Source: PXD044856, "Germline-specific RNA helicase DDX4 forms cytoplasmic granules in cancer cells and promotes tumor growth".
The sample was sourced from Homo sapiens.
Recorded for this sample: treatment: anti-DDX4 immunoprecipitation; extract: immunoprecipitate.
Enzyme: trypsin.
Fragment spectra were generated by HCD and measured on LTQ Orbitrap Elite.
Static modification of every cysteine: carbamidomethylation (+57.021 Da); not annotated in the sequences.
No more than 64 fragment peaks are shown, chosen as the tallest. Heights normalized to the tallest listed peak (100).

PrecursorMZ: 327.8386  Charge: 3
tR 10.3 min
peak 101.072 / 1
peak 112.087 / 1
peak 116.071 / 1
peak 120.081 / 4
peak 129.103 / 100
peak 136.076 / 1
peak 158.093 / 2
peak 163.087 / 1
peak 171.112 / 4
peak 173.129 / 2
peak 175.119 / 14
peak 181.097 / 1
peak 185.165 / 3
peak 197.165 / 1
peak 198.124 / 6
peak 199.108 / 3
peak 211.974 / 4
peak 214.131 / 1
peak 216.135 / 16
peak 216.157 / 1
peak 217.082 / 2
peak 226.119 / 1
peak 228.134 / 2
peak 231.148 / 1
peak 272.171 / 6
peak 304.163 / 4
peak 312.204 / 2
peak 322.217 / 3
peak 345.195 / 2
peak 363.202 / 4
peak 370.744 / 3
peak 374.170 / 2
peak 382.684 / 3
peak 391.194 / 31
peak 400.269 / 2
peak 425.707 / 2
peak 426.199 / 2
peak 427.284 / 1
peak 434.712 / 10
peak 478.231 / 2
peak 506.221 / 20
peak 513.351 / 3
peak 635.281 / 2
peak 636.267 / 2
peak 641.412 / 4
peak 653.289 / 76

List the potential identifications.
LSKFDSER
How sure: very high, 99%

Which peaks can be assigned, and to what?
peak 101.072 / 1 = unknown
peak 112.087 / 1 = immonium R-17
peak 116.071 / 1 = unknown
peak 120.081 / 4 = immonium F
peak 129.103 / 100 = unknown
peak 136.076 / 1 = unknown
peak 158.093 / 2 = y1-17
peak 163.087 / 1 = unknown
peak 171.112 / 4 = unknown
peak 173.129 / 2 = a2
peak 175.119 / 14 = y1
peak 181.097 / 1 = unknown
peak 185.165 / 3 = unknown
peak 197.165 / 1 = unknown
peak 198.124 / 6 = internal-SK-18
peak 199.108 / 3 = unknown
peak 211.974 / 4 = unknown
peak 214.131 / 1 = unknown
peak 216.135 / 16 = internal-SK
peak 216.157 / 1 = unknown
peak 217.082 / 2 = internal-SE
peak 226.119 / 1 = unknown
peak 228.134 / 2 = unknown
peak 231.148 / 1 = unknown
peak 272.171 / 6 = unknown
peak 304.163 / 4 = y2
peak 312.204 / 2 = unknown
peak 322.217 / 3 = unknown
peak 345.195 / 2 = internal-SKF-18
peak 363.202 / 4 = internal-SKF
peak 370.744 / 3 = unknown
peak 374.170 / 2 = y3-17
peak 382.684 / 3 = y6-17^2+
peak 391.194 / 31 = y3
peak 400.269 / 2 = unknown
peak 425.707 / 2 = y7-18^2+
peak 426.199 / 2 = y7-17^2+
peak 427.284 / 1 = unknown
peak 434.712 / 10 = y7^2+
peak 478.231 / 2 = internal-SKFD
peak 506.221 / 20 = y4
peak 513.351 / 3 = unknown
peak 635.281 / 2 = y5-18
peak 636.267 / 2 = y5-17
peak 641.412 / 4 = unknown
peak 653.289 / 76 = y5

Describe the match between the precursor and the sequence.
The theoretical value, m/z 327.8382, yields a relative error of +1.3 ppm.

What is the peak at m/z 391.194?
m/z 391.194 is labelled y3, which refers to the last 3 residues (SER), charge 1+.

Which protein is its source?
AP-2 complex subunit mu (AP2M1, Q96CW1), residues 254 to 261.